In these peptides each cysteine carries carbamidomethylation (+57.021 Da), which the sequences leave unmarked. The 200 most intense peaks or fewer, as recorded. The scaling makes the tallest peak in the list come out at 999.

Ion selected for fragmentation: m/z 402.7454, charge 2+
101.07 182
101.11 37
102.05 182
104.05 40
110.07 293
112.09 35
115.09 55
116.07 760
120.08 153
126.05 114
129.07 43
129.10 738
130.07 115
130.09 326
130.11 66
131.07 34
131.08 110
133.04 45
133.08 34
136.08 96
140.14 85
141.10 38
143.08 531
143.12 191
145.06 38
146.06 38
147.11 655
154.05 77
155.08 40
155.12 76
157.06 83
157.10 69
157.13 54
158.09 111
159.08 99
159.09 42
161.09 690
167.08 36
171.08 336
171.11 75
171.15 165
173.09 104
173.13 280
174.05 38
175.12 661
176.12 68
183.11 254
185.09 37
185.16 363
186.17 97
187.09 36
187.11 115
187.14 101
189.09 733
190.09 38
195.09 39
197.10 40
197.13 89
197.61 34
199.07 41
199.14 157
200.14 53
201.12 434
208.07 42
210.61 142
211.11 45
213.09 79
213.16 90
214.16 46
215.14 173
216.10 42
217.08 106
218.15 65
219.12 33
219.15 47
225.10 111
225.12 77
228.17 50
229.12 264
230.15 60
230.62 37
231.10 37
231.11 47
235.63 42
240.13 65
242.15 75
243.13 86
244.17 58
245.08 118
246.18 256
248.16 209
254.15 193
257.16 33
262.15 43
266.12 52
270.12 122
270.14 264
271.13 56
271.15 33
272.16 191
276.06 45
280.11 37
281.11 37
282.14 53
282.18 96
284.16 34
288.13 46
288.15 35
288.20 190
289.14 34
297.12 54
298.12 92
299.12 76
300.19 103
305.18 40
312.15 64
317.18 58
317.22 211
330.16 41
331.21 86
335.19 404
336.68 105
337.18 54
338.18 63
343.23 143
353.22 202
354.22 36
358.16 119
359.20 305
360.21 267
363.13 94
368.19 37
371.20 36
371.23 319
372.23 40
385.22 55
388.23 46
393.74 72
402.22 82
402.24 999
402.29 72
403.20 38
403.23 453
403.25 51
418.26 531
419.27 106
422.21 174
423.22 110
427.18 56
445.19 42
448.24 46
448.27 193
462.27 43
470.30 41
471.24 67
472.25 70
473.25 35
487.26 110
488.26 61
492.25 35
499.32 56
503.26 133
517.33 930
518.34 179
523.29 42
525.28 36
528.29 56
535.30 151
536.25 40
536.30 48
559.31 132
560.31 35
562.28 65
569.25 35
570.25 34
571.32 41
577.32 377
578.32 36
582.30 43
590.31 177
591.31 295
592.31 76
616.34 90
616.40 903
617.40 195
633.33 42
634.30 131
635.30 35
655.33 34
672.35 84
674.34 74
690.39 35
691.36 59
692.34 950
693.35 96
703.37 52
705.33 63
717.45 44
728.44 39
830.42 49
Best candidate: STVVTAVK
Probability correct: 99%
Close rivals: nothing close
Chemical formula: C35H65N9O12 | Calculated mass: 803.4753 Da | Precursor mass error: +1.2 ppm | Share of listed intensity explained: 32% | Cleavages seen: 7 of 7 | Stretches of unproven order: none
Peak labels: 101.11: imm K | 129.10: y_1-18 | 130.09: y_1-17 | 130.11: y_1-18 M+1 | 147.11: y_1 | 161.09: a_2 | 171.08: b_2-18 | 189.09: b_2 | 190.09: b_2 M+1 | 201.12: y_4-17^2+ | 228.17: y_2-18 | 246.18: y_2 | 254.15: internal VTA-18 | 270.14: b_3-18 | 271.15: b_3-18 M+1 | 272.16: internal VTA | 288.15: b_3 | 300.19: y_3-17 | 317.22: y_3 | 371.23: internal VVTA | 372.23: internal VVTA M+1 | 393.74: p-18^2+ | 418.26: y_4 | 419.27: y_4 M+1 | 499.32: y_5-18 | 517.33: y_5 | 518.34: y_5 M+1 | 559.31: b_6 | 560.31: b_6 M+1 | 616.40: y_6 | 617.40: y_6 M+1 | 717.45: y_7

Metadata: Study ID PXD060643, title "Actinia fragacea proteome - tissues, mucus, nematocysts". The sample was taken from Actinia fragacea. Sample details: material: nematocysts; extract: SDT buffer protein extract, trypsin digest. Digestion was done with trypsin. The experiment used Q Exactive HF as its mass spectrometer.